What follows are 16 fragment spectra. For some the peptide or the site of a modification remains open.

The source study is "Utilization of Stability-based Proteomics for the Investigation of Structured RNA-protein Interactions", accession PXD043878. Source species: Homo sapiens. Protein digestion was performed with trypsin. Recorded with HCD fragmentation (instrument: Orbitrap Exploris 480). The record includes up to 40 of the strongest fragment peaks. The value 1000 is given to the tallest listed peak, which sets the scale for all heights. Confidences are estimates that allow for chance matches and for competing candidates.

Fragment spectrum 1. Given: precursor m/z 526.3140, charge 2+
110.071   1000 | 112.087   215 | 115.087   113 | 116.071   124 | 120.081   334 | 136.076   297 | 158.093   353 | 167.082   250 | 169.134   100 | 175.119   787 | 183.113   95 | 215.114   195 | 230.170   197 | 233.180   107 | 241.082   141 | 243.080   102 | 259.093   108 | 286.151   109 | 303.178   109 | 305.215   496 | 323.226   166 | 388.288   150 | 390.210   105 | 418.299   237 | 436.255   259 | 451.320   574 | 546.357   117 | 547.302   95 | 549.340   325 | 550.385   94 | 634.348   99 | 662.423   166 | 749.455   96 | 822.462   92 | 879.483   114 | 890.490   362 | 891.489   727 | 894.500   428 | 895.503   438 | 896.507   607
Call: [TMTpro]-MLLSAGR
Confidence: very high
Ions assigned:
110.071   1000 ? | 112.087   215 R-NH3 immonium | 115.087   113 ? | 116.071   124 ? | 120.081   334 ? | 136.076   297 ? | 158.093   353 y1-NH3 | 167.082   250 ? | 169.134   100 ? | 175.119   787 y1 | 183.113   95 ? | 215.114   195 y2-NH3 | 230.170   197 ? | 233.180   107 ? | 241.082   141 ? | 243.080   102 ? | 259.093   108 ? | 286.151   109 y3-NH3 | 303.178   109 y3 | 305.215   496 tag ion | 323.226   166 ? | 388.288   150 ? | 390.210   105 y4 | 418.299   237 ? | 436.255   259 b1 | 451.320   574 ? | 546.357   117 ? | 547.302   95 ? | 549.340   325 b2 | 550.385   94 ? | 634.348   99 ? | 662.423   166 b3 | 749.455   96 b4 | 822.462   92 ? | 879.483   114 ? | 890.490   362 ? | 891.489   727 ? | 894.500   428 ? | 895.503   438 ? | 896.507   607 ?

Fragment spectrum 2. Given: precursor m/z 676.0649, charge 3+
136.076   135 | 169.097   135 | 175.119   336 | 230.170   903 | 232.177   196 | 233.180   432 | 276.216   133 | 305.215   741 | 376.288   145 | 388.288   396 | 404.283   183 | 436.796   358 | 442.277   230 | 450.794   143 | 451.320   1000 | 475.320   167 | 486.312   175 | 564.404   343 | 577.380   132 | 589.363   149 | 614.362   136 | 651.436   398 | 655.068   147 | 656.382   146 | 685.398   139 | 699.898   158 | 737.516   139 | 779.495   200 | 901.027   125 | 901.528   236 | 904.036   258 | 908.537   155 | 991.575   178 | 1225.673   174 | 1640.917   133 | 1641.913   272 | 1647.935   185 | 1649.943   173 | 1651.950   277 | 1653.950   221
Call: [TMTpro]-K[TMTpro]YAM[Oxidation]EQSIK[TMTpro]
Confidence: very high
Ions assigned:
136.076   135 Y immonium | 169.097   135 ? | 175.119   336 ? | 230.170   903 ? | 232.177   196 ? | 233.180   432 ? | 276.216   133 ? | 305.215   741 tag ion | 376.288   145 ? | 388.288   396 ? | 404.283   183 ? | 436.796   358 ? | 442.277   230 b2-NH3^2 | 450.794   143 b2^2 | 451.320   1000 y1 | 475.320   167 ? | 486.312   175 b3^2 | 564.404   343 y2 | 577.380   132 ? | 589.363   149 ? | 614.362   136 ? | 651.436   398 y3 | 655.068   147 ? | 656.382   146 ? | 685.398   139 ? | 699.898   158 ? | 737.516   139 b1 | 779.495   200 y4 | 901.027   125 ? | 901.528   236 ? | 904.036   258 ? | 908.537   155 y5 | 991.575   178 y6-CH4SO | 1225.673   174 y8-CH4SO | 1640.917   133 ? | 1641.913   272 ? | 1647.935   185 ? | 1649.943   173 ? | 1651.950   277 ? | 1653.950   221 ?

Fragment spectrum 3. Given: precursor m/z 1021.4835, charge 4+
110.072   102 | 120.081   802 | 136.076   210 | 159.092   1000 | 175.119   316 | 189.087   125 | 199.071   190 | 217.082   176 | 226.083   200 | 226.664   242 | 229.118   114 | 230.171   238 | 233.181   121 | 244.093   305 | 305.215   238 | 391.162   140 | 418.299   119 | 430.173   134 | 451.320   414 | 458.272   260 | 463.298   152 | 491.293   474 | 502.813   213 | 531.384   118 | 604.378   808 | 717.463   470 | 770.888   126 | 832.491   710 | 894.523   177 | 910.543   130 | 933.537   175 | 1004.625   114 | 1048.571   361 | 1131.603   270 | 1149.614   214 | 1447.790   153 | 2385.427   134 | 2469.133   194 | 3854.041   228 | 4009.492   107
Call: [TMTpro]-WILDTDTFNEWMNEEDYEVNDDK[TMTpro]NPVSR
Confidence: high
Ions assigned:
110.072   102 ? | 120.081   802 F immonium | 136.076   210 Y immonium | 159.092   1000 W immonium | 175.119   316 y1 | 189.087   125 int(DT-CO) | 199.071   190 int(DT-H2O) | 217.082   176 int(DT) | 226.083   200 int(NE-H2O) | 226.664   242 ? | 229.118   114 int(LD) | 230.171   238 ? | 233.181   121 ? | 244.093   305 int(NE) | 305.215   238 tag ion | 391.162   140 int(FNE) | 418.299   119 ? | 430.173   134 int(NEW) | 451.320   414 ? | 458.272   260 y4 | 463.298   152 a1 | 491.293   474 b1 | 502.813   213 y6^2 | 531.384   118 ? | 604.378   808 b2 | 717.463   470 b3 | 770.888   126 ? | 832.491   710 b4 | 894.523   177 ? | 910.543   130 ? | 933.537   175 b5 | 1004.625   114 y6 | 1048.571   361 b6 | 1131.603   270 b7-H2O | 1149.614   214 b7 | 1447.790   153 y10 | 2385.427   134 ? | 2469.133   194 ? | 3854.041   228 ? | 4009.492   107 ?

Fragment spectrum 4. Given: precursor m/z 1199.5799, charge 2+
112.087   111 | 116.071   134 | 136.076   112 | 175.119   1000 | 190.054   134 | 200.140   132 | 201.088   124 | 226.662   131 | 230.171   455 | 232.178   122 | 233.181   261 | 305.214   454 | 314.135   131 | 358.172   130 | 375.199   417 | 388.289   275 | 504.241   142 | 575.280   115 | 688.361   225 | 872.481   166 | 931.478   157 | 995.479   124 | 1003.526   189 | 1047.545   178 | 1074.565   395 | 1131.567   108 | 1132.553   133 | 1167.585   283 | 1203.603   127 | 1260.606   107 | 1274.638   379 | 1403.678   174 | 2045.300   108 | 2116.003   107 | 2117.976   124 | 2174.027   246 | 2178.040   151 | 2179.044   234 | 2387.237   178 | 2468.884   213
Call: [Acetyl]-M[Oxidation]DNSGK[TMTpro]EAEAMALLAEAER
Confidence: very high
Ions assigned:
112.087   111 R-NH3 immonium | 116.071   134 ? | 136.076   112 ? | 175.119   1000 y1 | 190.054   134 b1 | 200.140   132 ? | 201.088   124 int(EA) | 226.662   131 ? | 230.171   455 ? | 232.178   122 ? | 233.181   261 ? | 305.214   454 tag ion | 314.135   131 ? | 358.172   130 y3-NH3 | 375.199   417 y3 | 388.289   275 ? | 504.241   142 y4 | 575.280   115 y5 | 688.361   225 y6 | 872.481   166 y8 | 931.478   157 b6-CH4SO | 995.479   124 b6 | 1003.526   189 y9 | 1047.545   178 y17^2 | 1074.565   395 y10 | 1131.567   108 b8-CH4SO | 1132.553   133 ? | 1167.585   283 p-CH4SO^2 | 1203.603   127 y11 | 1260.606   107 b9-CH4SO | 1274.638   379 y12 | 1403.678   174 y13 | 2045.300   108 ? | 2116.003   107 ? | 2117.976   124 ? | 2174.027   246 ? | 2178.040   151 ? | 2179.044   234 ? | 2387.237   178 ? | 2468.884   213 ?

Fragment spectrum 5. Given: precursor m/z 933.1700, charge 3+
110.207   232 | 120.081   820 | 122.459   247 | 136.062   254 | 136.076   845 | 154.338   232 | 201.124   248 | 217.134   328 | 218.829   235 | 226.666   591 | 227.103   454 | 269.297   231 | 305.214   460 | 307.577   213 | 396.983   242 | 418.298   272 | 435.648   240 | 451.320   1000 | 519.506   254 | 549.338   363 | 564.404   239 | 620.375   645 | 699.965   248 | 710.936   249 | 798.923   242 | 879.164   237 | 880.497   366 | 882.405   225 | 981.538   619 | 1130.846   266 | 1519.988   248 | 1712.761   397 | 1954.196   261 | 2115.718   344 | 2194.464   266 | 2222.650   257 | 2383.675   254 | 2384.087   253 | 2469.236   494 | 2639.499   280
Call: [TMTpro]-LMAPYTPFLTELM[Oxidation]YQNLK[TMTpro]
Confidence: high
Ions assigned:
110.207   232 ? | 120.081   820 F immonium | 122.459   247 ? | 136.062   254 ? | 136.076   845 Y immonium | 154.338   232 ? | 201.124   248 ? | 217.134   328 ? | 218.829   235 ? | 226.666   591 ? | 227.103   454 ? | 269.297   231 ? | 305.214   460 tag ion | 307.577   213 ? | 396.983   242 ? | 418.298   272 b1 | 435.648   240 ? | 451.320   1000 y1 | 519.506   254 ? | 549.338   363 b2 | 564.404   239 y2 | 620.375   645 b3 | 699.965   248 ? | 710.936   249 ? | 798.923   242 ? | 879.164   237 ? | 880.497   366 b5 | 882.405   225 ? | 981.538   619 b6 | 1130.846   266 ? | 1519.988   248 ? | 1712.761   397 ? | 1954.196   261 ? | 2115.718   344 ? | 2194.464   266 ? | 2222.650   257 ? | 2383.675   254 ? | 2384.087   253 ? | 2469.236   494 ? | 2639.499   280 ?

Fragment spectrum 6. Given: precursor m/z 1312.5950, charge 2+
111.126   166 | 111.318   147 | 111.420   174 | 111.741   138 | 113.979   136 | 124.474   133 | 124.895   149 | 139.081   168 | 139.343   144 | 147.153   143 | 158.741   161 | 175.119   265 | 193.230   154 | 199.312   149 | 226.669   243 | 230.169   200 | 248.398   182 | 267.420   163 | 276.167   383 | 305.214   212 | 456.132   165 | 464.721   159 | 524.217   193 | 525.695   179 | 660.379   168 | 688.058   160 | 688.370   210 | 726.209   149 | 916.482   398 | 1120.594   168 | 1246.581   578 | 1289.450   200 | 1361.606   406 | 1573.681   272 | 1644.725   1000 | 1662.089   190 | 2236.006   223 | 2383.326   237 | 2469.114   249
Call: [TMTpro]-M[Oxidation]NWIDAPDDVFYMATEETR
Confidence: high
Ions assigned:
111.126   166 ? | 111.318   147 ? | 111.420   174 ? | 111.741   138 ? | 113.979   136 ? | 124.474   133 ? | 124.895   149 ? | 139.081   168 ? | 139.343   144 ? | 147.153   143 ? | 158.741   161 ? | 175.119   265 y1 | 193.230   154 ? | 199.312   149 ? | 226.669   243 ? | 230.169   200 ? | 248.398   182 ? | 267.420   163 ? | 276.167   383 y2 | 305.214   212 tag ion | 456.132   165 ? | 464.721   159 ? | 524.217   193 ? | 525.695   179 ? | 660.379   168 ? | 688.058   160 ? | 688.370   210 b3-CH4SO | 726.209   149 ? | 916.482   398 b5-CH4SO | 1120.594   168 ? | 1246.581   578 y10 | 1289.450   200 ? | 1361.606   406 y11 | 1573.681   272 y13 | 1644.725   1000 y14 | 1662.089   190 ? | 2236.006   223 ? | 2383.326   237 ? | 2469.114   249 ?

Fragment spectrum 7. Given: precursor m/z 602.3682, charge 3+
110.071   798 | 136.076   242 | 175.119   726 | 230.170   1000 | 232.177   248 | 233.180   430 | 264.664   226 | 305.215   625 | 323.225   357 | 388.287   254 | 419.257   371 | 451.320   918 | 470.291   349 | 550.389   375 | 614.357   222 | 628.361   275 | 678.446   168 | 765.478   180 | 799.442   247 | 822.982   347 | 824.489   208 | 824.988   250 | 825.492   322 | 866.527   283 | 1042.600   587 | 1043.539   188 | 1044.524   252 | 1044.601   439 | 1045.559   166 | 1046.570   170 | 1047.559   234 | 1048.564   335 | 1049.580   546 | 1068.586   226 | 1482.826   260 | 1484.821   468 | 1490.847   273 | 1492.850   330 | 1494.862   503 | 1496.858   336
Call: [TMTpro]-K[TMTpro]SDTSQVK[TMTpro]
Confidence: very high
Ions assigned:
110.071   798 ? | 136.076   242 ? | 175.119   726 ? | 230.170   1000 ? | 232.177   248 ? | 233.180   430 ? | 264.664   226 ? | 305.215   625 tag ion | 323.225   357 ? | 388.287   254 ? | 419.257   371 ? | 451.320   918 y1 | 470.291   349 b3^2 | 550.389   375 y2 | 614.357   222 ? | 628.361   275 b6^2 | 678.446   168 y3 | 765.478   180 y4 | 799.442   247 ? | 822.982   347 ? | 824.489   208 ? | 824.988   250 ? | 825.492   322 ? | 866.527   283 y5 | 1042.600   587 ? | 1043.539   188 ? | 1044.524   252 ? | 1044.601   439 ? | 1045.559   166 ? | 1046.570   170 ? | 1047.559   234 ? | 1048.564   335 ? | 1049.580   546 ? | 1068.586   226 y7 | 1482.826   260 ? | 1484.821   468 ? | 1490.847   273 ? | 1492.850   330 ? | 1494.862   503 ? | 1496.858   336 ?

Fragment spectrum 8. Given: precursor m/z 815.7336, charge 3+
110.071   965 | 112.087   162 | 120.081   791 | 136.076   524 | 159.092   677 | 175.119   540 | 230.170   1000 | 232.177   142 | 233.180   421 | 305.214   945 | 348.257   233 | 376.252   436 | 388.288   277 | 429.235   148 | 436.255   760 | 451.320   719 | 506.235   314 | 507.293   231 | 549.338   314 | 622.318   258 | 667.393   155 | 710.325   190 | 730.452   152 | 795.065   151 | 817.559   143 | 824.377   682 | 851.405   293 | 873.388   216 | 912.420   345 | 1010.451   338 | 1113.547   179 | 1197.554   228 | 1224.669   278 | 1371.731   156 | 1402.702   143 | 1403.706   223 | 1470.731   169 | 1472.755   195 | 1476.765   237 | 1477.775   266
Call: [TMTpro]-AMDSDWFAENYM[Oxidation]GRK[TMTpro]
Confidence: high
Ions assigned:
110.071   965 ? | 112.087   162 R-NH3 immonium | 120.081   791 F immonium | 136.076   524 Y immonium | 159.092   677 W immonium | 175.119   540 ? | 230.170   1000 ? | 232.177   142 ? | 233.180   421 ? | 305.214   945 tag ion | 348.257   233 a1 | 376.252   436 b1 | 388.288   277 ? | 429.235   148 ? | 436.255   760 ? | 451.320   719 y1 | 506.235   314 ? | 507.293   231 b2 | 549.338   314 ? | 622.318   258 b3 | 667.393   155 ? | 710.325   190 ? | 730.452   152 ? | 795.065   151 ? | 817.559   143 ? | 824.377   682 b5 | 851.405   293 ? | 873.388   216 ? | 912.420   345 ? | 1010.451   338 b6 | 1113.547   179 ? | 1197.554   228 ? | 1224.669   278 y8-CH4SO | 1371.731   156 y9-CH4SO | 1402.702   143 ? | 1403.706   223 ? | 1470.731   169 ? | 1472.755   195 ? | 1476.765   237 ? | 1477.775   266 ?

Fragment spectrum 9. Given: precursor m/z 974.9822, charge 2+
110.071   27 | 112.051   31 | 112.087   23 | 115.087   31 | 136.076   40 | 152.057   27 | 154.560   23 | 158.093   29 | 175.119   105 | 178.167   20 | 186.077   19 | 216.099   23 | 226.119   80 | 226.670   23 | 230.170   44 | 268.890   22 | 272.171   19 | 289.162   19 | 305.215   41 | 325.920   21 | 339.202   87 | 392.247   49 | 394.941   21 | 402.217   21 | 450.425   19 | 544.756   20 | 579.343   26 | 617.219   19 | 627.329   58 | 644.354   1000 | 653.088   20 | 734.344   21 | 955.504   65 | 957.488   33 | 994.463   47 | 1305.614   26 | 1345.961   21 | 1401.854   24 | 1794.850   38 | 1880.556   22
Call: [TMTpro]-SSQEEEPVDPQLMR
Confidence: high
Ions assigned:
110.071   27 ? | 112.051   31 ? | 112.087   23 R-NH3 immonium | 115.087   31 ? | 136.076   40 ? | 152.057   27 ? | 154.560   23 ? | 158.093   29 y1-NH3 | 175.119   105 y1 | 178.167   20 ? | 186.077   19 ? | 216.099   23 int(SQ) | 226.119   80 int(PQ) | 226.670   23 ? | 230.170   44 ? | 268.890   22 ? | 272.171   19 ? | 289.162   19 ? | 305.215   41 tag ion | 325.920   21 ? | 339.202   87 int(PQL) | 392.247   49 b1 | 394.941   21 ? | 402.217   21 y3-NH3 | 450.425   19 ? | 544.756   20 ? | 579.343   26 a3 | 617.219   19 ? | 627.329   58 y5-NH3 | 644.354   1000 y5 | 653.088   20 ? | 734.344   21 ? | 955.504   65 y8 | 957.488   33 ? | 994.463   47 b6 | 1305.614   26 b9 | 1345.961   21 ? | 1401.854   24 ? | 1794.850   38 ? | 1880.556   22 ?

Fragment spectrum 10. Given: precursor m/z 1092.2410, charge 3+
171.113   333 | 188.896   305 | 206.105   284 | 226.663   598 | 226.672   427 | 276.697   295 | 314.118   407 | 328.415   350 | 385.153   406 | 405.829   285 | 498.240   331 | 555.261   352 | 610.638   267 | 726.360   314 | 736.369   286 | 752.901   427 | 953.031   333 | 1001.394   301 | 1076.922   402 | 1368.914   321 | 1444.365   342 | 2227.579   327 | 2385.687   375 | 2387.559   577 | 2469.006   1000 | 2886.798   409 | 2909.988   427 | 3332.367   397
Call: [Acetyl]-ACPALGLEALQPLQPEPPPEPAFSEAQK[TMTpro]
Confidence: low
Ions assigned:
171.113   333 ? | 188.896   305 ? | 206.105   284 ? | 226.663   598 ? | 226.672   427 ? | 276.697   295 ? | 314.118   407 b3 | 328.415   350 ? | 385.153   406 b4 | 405.829   285 ? | 498.240   331 b5 | 555.261   352 b6 | 610.638   267 ? | 726.360   314 ? | 736.369   286 ? | 752.901   427 y11^2 | 953.031   333 ? | 1001.394   301 ? | 1076.922   402 ? | 1368.914   321 ? | 1444.365   342 ? | 2227.579   327 ? | 2385.687   375 ? | 2387.559   577 ? | 2469.006   1000 ? | 2886.798   409 ? | 2909.988   427 ? | 3332.367   397 ?

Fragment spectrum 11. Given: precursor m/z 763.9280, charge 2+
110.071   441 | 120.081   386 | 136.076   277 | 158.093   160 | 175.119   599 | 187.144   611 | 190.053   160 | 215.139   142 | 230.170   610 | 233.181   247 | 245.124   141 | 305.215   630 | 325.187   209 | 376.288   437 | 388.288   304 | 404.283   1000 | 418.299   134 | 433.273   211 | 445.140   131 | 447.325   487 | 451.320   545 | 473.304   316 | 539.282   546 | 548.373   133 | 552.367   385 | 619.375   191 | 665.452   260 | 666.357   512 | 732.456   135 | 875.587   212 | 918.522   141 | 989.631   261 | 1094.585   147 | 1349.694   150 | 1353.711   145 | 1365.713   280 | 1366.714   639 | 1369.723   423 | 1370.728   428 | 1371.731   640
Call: [TMTpro]-QSVLEGLSFSR
Confidence: very high
Ions assigned:
110.071   441 ? | 120.081   386 F immonium | 136.076   277 ? | 158.093   160 y1-NH3 | 175.119   599 y1 | 187.144   611 ? | 190.053   160 ? | 215.139   142 ? | 230.170   610 ? | 233.181   247 ? | 245.124   141 y2-NH3 | 305.215   630 tag ion | 325.187   209 ? | 376.288   437 ? | 388.288   304 ? | 404.283   1000 ? | 418.299   134 ? | 433.273   211 b1 | 445.140   131 ? | 447.325   487 ? | 451.320   545 ? | 473.304   316 ? | 539.282   546 y10-NH3^2 | 548.373   133 ? | 552.367   385 ? | 619.375   191 b3 | 665.452   260 ? | 666.357   512 y6 | 732.456   135 b4 | 875.587   212 ? | 918.522   141 b6 | 989.631   261 ? | 1094.585   147 y10 | 1349.694   150 ? | 1353.711   145 ? | 1365.713   280 ? | 1366.714   639 ? | 1369.723   423 ? | 1370.728   428 ? | 1371.731   640 ?

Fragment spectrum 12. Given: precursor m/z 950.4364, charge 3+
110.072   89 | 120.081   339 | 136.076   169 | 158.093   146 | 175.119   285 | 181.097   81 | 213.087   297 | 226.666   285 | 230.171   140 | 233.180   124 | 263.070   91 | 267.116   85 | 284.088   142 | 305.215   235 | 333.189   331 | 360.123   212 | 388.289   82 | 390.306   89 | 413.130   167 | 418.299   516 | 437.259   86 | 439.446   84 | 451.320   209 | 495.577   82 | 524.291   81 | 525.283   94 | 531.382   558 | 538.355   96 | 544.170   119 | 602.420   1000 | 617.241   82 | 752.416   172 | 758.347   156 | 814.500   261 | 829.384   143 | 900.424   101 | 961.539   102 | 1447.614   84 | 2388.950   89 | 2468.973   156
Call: [TMTpro]-LLAPDM[Oxidation]FTESDDM[Oxidation]FAAYFDSAR
Confidence: high
Ions assigned:
110.072   89 ? | 120.081   339 F immonium | 136.076   169 Y immonium | 158.093   146 y1-NH3 | 175.119   285 y1 | 181.097   81 ? | 213.087   297 int(PD) | 226.666   285 ? | 230.171   140 ? | 233.180   124 ? | 263.070   91 int(DM[Oxidation]) | 267.116   85 ? | 284.088   142 ? | 305.215   235 tag ion | 333.189   331 y3 | 360.123   212 int(PDM[Oxidation]) | 388.289   82 ? | 390.306   89 a1 | 413.130   167 ? | 418.299   516 b1 | 437.259   86 ? | 439.446   84 ? | 451.320   209 ? | 495.577   82 ? | 524.291   81 ? | 525.283   94 ? | 531.382   558 b2 | 538.355   96 ? | 544.170   119 ? | 602.420   1000 b3 | 617.241   82 ? | 752.416   172 ? | 758.347   156 y6 | 814.500   261 b5 | 829.384   143 y7 | 900.424   101 y8 | 961.539   102 b6 | 1447.614   84 y13-CH4SO | 2388.950   89 ? | 2468.973   156 ?

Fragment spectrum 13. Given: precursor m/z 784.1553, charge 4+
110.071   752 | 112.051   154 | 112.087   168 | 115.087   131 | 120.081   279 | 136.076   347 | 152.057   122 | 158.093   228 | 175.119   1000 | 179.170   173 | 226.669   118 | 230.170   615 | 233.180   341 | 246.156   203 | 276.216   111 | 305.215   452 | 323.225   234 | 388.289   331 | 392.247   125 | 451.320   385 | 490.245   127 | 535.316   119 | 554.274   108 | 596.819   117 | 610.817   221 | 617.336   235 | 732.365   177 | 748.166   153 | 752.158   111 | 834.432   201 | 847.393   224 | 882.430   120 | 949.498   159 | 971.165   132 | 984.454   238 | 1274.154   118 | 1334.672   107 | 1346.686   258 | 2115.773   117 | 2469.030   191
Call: [TMTpro]-SM[Oxidation]NESM[Oxidation]K[TMTpro]NQK[TMTpro]EFMLMNAR
Confidence: low
Runners-up: [TMTpro]-SMNESMK[TMTpro]NQK[TMTpro]EFM[Oxidation]LM[Oxidation]NAR (very low)
The peaks do not settle the modification site.
Ions assigned under the best match:
110.071   752 ? | 112.051   154 ? | 112.087   168 R-NH3 immonium | 115.087   131 ? | 120.081   279 F immonium | 136.076   347 ? | 152.057   122 ? | 158.093   228 y1-NH3 | 175.119   1000 y1 | 179.170   173 ? | 226.669   118 ? | 230.170   615 ? | 233.180   341 ? | 246.156   203 y2 | 276.216   111 ? | 305.215   452 tag ion | 323.225   234 ? | 388.289   331 ? | 392.247   125 b1 | 451.320   385 ? | 490.245   127 ? | 535.316   119 ? | 554.274   108 ? | 596.819   117 ? | 610.817   221 ? | 617.336   235 ? | 732.365   177 ? | 748.166   153 ? | 752.158   111 ? | 834.432   201 y11-H2O^2 | 847.393   224 ? | 882.430   120 y7 | 949.498   159 ? | 971.165   132 ? | 984.454   238 ? | 1274.154   118 ? | 1334.672   107 ? | 1346.686   258 ? | 2115.773   117 ? | 2469.030   191 ?

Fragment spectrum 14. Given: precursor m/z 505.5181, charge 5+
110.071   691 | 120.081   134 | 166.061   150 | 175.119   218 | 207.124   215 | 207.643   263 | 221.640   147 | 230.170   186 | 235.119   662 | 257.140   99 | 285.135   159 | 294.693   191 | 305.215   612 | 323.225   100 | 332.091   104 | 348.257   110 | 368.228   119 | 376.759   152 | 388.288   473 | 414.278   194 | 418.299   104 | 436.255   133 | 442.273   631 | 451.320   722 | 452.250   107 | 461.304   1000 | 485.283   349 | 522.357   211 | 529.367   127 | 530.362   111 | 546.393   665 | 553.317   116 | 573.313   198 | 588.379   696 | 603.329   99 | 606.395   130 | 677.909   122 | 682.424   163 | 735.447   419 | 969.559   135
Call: [TMTpro]-HMPPLK[TMTpro]PK[TMTpro]PLVTPR
Confidence: high
Ions assigned:
110.071   691 H immonium | 120.081   134 ? | 166.061   150 ? | 175.119   218 y1 | 207.124   215 ? | 207.643   263 ? | 221.640   147 b1^2 | 230.170   186 ? | 235.119   662 ? | 257.140   99 ? | 285.135   159 ? | 294.693   191 ? | 305.215   612 tag ion | 323.225   100 ? | 332.091   104 ? | 348.257   110 ? | 368.228   119 ? | 376.759   152 ? | 388.288   473 ? | 414.278   194 a1 | 418.299   104 ? | 436.255   133 ? | 442.273   631 b1 | 451.320   722 ? | 452.250   107 ? | 461.304   1000 ? | 485.283   349 ? | 522.357   211 ? | 529.367   127 ? | 530.362   111 ? | 546.393   665 ? | 553.317   116 ? | 573.313   198 b2 | 588.379   696 ? | 603.329   99 ? | 606.395   130 y8^2 | 677.909   122 ? | 682.424   163 y6 | 735.447   419 ? | 969.559   135 ?

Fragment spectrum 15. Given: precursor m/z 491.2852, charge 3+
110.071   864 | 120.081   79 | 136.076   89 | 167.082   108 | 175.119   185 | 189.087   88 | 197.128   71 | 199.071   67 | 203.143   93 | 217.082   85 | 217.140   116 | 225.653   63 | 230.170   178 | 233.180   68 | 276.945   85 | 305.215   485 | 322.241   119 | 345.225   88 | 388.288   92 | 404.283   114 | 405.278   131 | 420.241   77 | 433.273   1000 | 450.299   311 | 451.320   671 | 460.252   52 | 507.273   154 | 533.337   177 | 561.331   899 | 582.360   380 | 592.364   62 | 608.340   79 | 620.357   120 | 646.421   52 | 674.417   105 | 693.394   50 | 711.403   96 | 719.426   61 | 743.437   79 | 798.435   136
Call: [TMTpro]-QQLSEMK[TMTpro]
Confidence: very high
Ions assigned:
110.071   864 ? | 120.081   79 ? | 136.076   89 ? | 167.082   108 ? | 175.119   185 ? | 189.087   88 int(SE-CO) | 197.128   71 ? | 199.071   67 int(SE-H2O) | 203.143   93 ? | 217.082   85 int(SE) | 217.140   116 ? | 225.653   63 ? | 230.170   178 ? | 233.180   68 ? | 276.945   85 ? | 305.215   485 tag ion | 322.241   119 ? | 345.225   88 ? | 388.288   92 ? | 404.283   114 ? | 405.278   131 a1 | 420.241   77 ? | 433.273   1000 b1 | 450.299   311 ? | 451.320   671 y1 | 460.252   52 ? | 507.273   154 ? | 533.337   177 a2 | 561.331   899 b2 | 582.360   380 y2 | 592.364   62 ? | 608.340   79 ? | 620.357   120 ? | 646.421   52 a3 | 674.417   105 b3 | 693.394   50 y3-H2O | 711.403   96 y3 | 719.426   61 ? | 743.437   79 b4-H2O | 798.435   136 y4

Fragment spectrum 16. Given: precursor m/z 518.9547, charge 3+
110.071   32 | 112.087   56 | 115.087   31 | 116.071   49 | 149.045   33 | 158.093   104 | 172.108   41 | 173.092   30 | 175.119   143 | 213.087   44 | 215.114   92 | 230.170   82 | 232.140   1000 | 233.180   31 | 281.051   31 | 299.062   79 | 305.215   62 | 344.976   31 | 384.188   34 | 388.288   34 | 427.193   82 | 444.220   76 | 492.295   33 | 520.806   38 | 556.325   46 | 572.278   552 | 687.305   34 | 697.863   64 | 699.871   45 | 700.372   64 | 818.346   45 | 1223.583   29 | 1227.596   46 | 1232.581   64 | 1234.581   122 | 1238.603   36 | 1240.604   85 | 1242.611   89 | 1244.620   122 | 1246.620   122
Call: [TMTpro]-K[TMTpro]MDGAPDGR
Confidence: very high
Ions assigned:
110.071   32 ? | 112.087   56 R-NH3 immonium | 115.087   31 ? | 116.071   49 ? | 149.045   33 ? | 158.093   104 y1-NH3 | 172.108   41 ? | 173.092   30 ? | 175.119   143 y1 | 213.087   44 int(PD) | 215.114   92 y2-NH3 | 230.170   82 ? | 232.140   1000 y2 | 233.180   31 ? | 281.051   31 ? | 299.062   79 ? | 305.215   62 tag ion | 344.976   31 ? | 384.188   34 ? | 388.288   34 ? | 427.193   82 y4-NH3 | 444.220   76 y4 | 492.295   33 b3^2 | 520.806   38 b4^2 | 556.325   46 b5^2 | 572.278   552 y6 | 687.305   34 y7 | 697.863   64 ? | 699.871   45 ? | 700.372   64 ? | 818.346   45 y8 | 1223.583   29 ? | 1227.596   46 ? | 1232.581   64 ? | 1234.581   122 ? | 1238.603   36 ? | 1240.604   85 ? | 1242.611   89 ? | 1244.620   122 ? | 1246.620   122 ?